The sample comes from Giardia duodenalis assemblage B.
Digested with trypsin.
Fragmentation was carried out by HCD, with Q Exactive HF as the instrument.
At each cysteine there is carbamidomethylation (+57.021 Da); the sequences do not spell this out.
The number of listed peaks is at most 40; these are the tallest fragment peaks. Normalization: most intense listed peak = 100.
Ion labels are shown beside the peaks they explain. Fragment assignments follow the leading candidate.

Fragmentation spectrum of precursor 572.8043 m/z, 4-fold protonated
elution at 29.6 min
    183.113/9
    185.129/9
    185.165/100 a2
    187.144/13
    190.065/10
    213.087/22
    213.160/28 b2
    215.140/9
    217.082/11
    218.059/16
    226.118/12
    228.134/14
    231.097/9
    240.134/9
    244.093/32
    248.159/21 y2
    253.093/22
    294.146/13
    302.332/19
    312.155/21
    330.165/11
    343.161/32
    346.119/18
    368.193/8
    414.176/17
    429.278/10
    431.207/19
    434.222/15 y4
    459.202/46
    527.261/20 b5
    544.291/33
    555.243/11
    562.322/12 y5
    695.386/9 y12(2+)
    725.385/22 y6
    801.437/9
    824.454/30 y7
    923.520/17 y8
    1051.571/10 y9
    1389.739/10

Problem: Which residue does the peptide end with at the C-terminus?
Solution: That is lysine (K).

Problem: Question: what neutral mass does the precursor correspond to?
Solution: 2287.188 Da = 4 × (m/z − 1.00728).

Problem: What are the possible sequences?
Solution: VICGPDEKPQIQVVYKGETK, probability 0.99

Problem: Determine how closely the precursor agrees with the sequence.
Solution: Since the calculated m/z is 572.8043, the error works out to -0.1 ppm.